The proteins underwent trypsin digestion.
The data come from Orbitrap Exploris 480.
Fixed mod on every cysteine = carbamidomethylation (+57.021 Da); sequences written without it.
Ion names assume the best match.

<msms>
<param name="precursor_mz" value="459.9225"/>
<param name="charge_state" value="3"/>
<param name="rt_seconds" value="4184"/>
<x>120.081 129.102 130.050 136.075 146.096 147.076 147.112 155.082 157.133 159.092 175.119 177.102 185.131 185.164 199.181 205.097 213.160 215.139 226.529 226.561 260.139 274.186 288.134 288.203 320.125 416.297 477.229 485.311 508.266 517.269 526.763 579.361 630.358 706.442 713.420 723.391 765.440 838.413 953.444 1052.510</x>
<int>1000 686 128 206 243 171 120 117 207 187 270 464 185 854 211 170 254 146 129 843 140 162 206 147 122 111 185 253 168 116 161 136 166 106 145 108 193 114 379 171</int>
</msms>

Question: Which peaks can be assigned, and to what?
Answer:
y1 +R: 175.119
y3 +FW: 508.266
y5 +SK: 723.391
y6 +D: 838.413
y7 +D: 953.444
y7^2: 477.229
y8 +V: 1052.510
y8^2: 526.763
b2 +VL: 213.160
a2: 185.164
immonium F: 120.081
immonium W: 159.092

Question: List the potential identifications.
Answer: VLIVDDSKFWR, probability 99%

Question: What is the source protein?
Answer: Diguanylate cyclase (GGDEF) domain-containing protein (Ferpe_0872, H9UBU3), residues 5 to 15.